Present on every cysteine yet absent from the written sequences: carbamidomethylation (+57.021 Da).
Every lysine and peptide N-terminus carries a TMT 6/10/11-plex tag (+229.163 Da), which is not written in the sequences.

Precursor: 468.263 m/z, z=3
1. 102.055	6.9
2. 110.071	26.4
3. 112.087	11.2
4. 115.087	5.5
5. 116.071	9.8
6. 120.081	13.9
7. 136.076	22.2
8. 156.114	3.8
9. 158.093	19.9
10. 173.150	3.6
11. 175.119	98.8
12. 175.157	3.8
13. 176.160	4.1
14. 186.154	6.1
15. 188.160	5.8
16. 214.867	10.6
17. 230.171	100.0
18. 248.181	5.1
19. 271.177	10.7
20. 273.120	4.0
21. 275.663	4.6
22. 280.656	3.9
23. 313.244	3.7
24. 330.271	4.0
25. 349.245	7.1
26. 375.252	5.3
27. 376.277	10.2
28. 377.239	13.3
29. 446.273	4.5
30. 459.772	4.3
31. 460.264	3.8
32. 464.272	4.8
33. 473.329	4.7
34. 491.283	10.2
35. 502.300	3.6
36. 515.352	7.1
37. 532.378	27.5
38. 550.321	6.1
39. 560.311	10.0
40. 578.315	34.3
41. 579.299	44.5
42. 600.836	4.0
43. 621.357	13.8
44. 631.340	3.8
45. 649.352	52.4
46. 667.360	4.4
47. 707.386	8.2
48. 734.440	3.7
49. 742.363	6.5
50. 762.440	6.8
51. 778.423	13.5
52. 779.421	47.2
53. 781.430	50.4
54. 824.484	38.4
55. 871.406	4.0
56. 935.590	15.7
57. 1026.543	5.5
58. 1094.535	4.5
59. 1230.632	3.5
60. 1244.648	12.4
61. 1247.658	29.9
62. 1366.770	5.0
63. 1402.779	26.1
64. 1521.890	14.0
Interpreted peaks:
- 175.119: y(1)
- 532.378: y(2)
- 824.484: y(4)
- 1026.543: y(6)
- 377.239: b(1)
- 464.272: b(2)
- 579.299: b(3)
- 742.363: b(4)
- 871.406: b(5)
- 158.093: y(1)-NH3
- 515.352: y(2)-NH3
- 349.245: a(1)
- 1402.779: precursor
- 102.055: imm. E
- 112.087: imm. R-NH3
- 120.081: imm. F
- 136.076: imm. Y
- 230.171: cleaved tag
Assignment: FSDYEKR (prob. 0.99)
Modifications: only the fixed ones | Elemental formula: C58[13C]8H101N13[15N]2O18 | Share of listed intensity explained: 48% | Backbone bonds with an ion: 6 of 6 | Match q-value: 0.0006 | Measured neutral mass: 1401.767 Da

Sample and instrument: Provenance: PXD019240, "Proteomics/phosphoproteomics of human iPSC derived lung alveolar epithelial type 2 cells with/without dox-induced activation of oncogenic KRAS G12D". The sample analysed here came from Homo sapiens. Proteolytic enzyme: trypsin. What were the spectra measured on? Q Exactive HF-X. The software merged each recognised isotope cluster into one peak at charge 1.